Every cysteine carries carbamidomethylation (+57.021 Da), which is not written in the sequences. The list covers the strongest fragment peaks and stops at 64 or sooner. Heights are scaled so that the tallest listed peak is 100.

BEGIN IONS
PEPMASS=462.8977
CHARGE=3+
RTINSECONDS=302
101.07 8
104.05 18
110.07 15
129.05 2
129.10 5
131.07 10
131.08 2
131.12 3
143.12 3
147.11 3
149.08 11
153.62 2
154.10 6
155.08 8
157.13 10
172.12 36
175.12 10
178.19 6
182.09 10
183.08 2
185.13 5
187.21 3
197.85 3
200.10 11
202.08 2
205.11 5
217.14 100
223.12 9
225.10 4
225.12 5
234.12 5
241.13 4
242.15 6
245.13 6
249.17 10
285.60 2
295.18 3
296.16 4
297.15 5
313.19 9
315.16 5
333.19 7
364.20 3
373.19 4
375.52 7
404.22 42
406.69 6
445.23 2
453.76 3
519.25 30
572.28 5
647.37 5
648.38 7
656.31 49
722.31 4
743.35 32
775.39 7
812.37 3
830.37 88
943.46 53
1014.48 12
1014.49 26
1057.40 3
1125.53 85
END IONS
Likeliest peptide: MIQALSSHDAGTR
Assignment confidence: 99%
PTMs: none
Chemical formula: C56H95N19O20S
Calculated monoisotopic mass: 1385.6721 Da
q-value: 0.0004
Measured neutral mass: 1385.671 Da
Order not shown by the fragments: M1-I2, G11-T12
Fragment ions: imm(Q) at 101.07, imm(M) at 104.05, imm(H) at 110.07, AL-CO internal at 157.13, y_1 at 175.12, AL internal at 185.13, QA internal at 200.10, a_2 at 217.14, SH internal at 225.10, IQ internal at 242.15, b_2 at 245.13, IQA internal at 313.19, y_3 at 333.19, b_3 at 373.19, y_4 at 404.22, y_8-H2O 2+ at 406.69, y_5 at 519.25, y_6 at 656.31, y_7 at 743.35, y_8-H2O at 812.37, y_8 at 830.37, y_9 at 943.46, y_10 at 1014.49, y_11-NH3 at 1125.53

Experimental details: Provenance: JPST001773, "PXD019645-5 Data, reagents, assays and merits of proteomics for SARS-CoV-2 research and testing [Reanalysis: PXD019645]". Deep-scale proteomes of cell line models used in SARS-CoV-2 research (Calu-3, Caco-2, ACE2-transfected A549, Vero E6) and proteome changes upon viral infection of Vero E6 cells, reanalysed here. The enzyme used for digestion was trypsin. Measurements were performed with Orbitrap Fusion Lumos as the instrument.